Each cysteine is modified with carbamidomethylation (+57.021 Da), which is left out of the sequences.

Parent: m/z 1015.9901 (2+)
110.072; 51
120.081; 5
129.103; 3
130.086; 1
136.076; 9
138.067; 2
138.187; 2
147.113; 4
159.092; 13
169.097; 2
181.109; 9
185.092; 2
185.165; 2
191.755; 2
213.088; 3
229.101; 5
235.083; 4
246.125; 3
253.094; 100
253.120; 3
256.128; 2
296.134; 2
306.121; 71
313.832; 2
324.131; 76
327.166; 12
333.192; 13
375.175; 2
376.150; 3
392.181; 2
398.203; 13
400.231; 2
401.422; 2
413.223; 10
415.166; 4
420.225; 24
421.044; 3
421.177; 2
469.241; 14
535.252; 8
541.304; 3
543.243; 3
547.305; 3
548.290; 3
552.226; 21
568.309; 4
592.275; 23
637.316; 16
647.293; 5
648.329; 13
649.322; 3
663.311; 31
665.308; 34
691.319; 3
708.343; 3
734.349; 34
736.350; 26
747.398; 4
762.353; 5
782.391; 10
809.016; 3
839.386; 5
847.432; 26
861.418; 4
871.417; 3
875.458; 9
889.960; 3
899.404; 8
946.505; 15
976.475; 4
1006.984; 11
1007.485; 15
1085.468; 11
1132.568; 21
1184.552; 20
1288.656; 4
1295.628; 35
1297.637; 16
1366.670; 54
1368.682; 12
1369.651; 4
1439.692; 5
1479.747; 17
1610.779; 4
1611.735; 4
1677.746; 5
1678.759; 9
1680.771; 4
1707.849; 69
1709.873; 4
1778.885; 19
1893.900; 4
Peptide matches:
  HDAPMIAYDAVLAAGDSWK - 0.99
Mods: none | Bonds covered: 17 of 18 | From protein: ADP-ribosylhydrolase ARH1 (ADPRH, P54922) | Protein positions: 272-290 | Precursor neutral mass: 2029.966 Da
Fragment ions: imm. H at 110.072 | y1-H2O at 129.103 | y1-NH3 at 130.086 | imm. Y at 136.076 | y1 at 147.113 | imm. W at 159.092 | AP internal at 169.097 | PM internal at 229.101 | b2-H2O at 235.083 | b2 at 253.094 | a3 at 296.134 | b3-H2O at 306.121 | b3 at 324.131 | y2 at 333.192 | APMI internal at 413.223 | DAPM internal at 415.166 | y3 at 420.225 | b4 at 421.177 | y4 at 535.252 | b10(2+) at 543.243 | b5 at 552.226 | y5 at 592.275 | a6 at 637.316 | b6-H2O at 647.293 | y12(2+) at 648.329 | b12(2+) at 649.322 | y6 at 663.311 | b6 at 665.308 | y7 at 734.349 | b7 at 736.350 | y8 at 847.432 | a8 at 871.417 | y17(2+) at 889.960 | b8 at 899.404 | y9 at 946.505 | precursor-H2O(2+) at 1006.984 | precursor-NH3(2+) at 1007.485 | b10 at 1085.468 | y11 at 1132.568 | b11 at 1184.552 | y12 at 1295.628 | b12 at 1297.637 | y13 at 1366.670 | b13 at 1368.682 | b14 at 1439.692 | y14 at 1479.747 | y15 at 1610.779 | b16 at 1611.735 | b17-H2O at 1680.771 | y16 at 1707.849 | y17 at 1778.885 | y18 at 1893.900

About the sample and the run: Sample: Homo sapiens. Peptides were fragmented with HCD.